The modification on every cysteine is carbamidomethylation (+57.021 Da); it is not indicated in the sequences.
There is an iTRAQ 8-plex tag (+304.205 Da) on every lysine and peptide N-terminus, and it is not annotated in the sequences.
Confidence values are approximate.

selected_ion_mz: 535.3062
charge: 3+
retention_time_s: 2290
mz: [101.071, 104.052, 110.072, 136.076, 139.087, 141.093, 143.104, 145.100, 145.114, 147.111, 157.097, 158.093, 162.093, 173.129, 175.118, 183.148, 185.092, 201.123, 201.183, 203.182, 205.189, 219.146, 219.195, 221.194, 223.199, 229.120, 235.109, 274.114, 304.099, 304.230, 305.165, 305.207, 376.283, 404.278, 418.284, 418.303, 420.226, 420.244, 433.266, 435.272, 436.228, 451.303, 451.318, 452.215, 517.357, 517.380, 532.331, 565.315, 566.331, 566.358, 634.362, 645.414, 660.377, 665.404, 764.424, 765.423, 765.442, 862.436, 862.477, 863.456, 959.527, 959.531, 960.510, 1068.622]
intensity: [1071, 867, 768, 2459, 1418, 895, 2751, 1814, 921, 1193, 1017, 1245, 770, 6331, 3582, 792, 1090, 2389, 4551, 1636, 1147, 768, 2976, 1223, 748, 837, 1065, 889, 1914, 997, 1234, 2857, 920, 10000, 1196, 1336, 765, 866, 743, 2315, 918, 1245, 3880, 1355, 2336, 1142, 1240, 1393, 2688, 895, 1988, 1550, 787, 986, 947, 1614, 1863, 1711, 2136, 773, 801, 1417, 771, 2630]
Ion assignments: 158.093 -> y1-NH3, 175.118 -> y1, 305.207 -> tag ion, 532.331 -> b3, 645.414 -> b4, 660.377 -> y5
Top hit: GLGLSPDLIVCR (0.90)
Chemical formula: C63[13C]7H122N19[15N]O20S; Monoisotopic mass: 1602.9070 Da; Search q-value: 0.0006; Protein match: CTP synthase (CTPS2, A0ABI7W2S4); Protein positions: 252-263; Protein's organism: Felis catus; Observed mass: 1602.897 Da; Order not fixed by the main ion series: G1-G3, S5-D7, L8-C11

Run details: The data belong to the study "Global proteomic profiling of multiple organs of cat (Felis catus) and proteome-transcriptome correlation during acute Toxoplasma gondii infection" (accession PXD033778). This one is from Felis catus. Experimental condition: time: 7 days post-infection. Enzyme used for proteolysis: trypsin. Instrument used: TripleTOF 5600.